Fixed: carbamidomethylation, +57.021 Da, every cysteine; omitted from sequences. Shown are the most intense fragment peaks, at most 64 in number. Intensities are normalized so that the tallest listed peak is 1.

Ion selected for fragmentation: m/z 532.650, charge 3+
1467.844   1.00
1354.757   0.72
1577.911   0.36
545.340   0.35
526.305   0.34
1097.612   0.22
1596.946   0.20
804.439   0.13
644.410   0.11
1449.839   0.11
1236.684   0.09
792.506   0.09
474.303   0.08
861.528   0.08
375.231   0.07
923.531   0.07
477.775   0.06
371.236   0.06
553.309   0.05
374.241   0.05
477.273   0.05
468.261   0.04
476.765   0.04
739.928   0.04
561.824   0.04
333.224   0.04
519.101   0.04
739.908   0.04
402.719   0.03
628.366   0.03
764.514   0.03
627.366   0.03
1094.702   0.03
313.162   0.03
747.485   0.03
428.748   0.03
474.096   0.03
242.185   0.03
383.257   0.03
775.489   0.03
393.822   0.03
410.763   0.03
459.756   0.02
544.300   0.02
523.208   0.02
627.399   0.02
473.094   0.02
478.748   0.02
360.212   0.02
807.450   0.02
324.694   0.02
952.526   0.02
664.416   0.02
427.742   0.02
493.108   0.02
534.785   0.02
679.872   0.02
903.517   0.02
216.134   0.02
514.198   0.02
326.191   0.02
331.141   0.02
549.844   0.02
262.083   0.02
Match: KLTRPPVCVAVISR
Match confidence: firm, 99%
Molecular formula: C70H126N22O18S
Monoisotopic mass: 1594.9341 Da
Share of listed intensity explained: 69%
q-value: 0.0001
From protein: Putative NAD(P)H nitroreductase (CCNA_02736, A0A0H3CCZ5)
Taxon: Caulobacter vibrioides
Residues the ladder does not order: I12-R14
Identified fragments:
- b2, 242.185
- internal CVA, 331.141
- internal LTR, 371.236
- y3, 375.231
- y7++, 402.719
- b8-NH3++, 468.261
- y4, 474.303
- b8++, 476.765
- b9++, 526.305
- y5, 545.340
- b10-NH3++, 553.309
- b10++, 561.824
- y11++, 627.366
- y6, 644.410
- a7, 764.514
- b7-NH3, 775.489
- b7, 792.506
- y7, 804.439
- y8, 903.517
- b8, 952.526
- y10, 1097.612
- y11-NH3, 1236.684
- y12, 1354.757
- y13-H2O, 1449.839
- y13, 1467.844

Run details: Sample origin: Caulobacter vibrioides NA1000. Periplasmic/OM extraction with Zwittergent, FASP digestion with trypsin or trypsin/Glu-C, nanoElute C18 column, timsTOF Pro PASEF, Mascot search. Conditions of this sample: strain: NA1000; medium: PYE. Protease for the digest: trypsin. Tandem mass spectra were obtained on timsTOF Pro.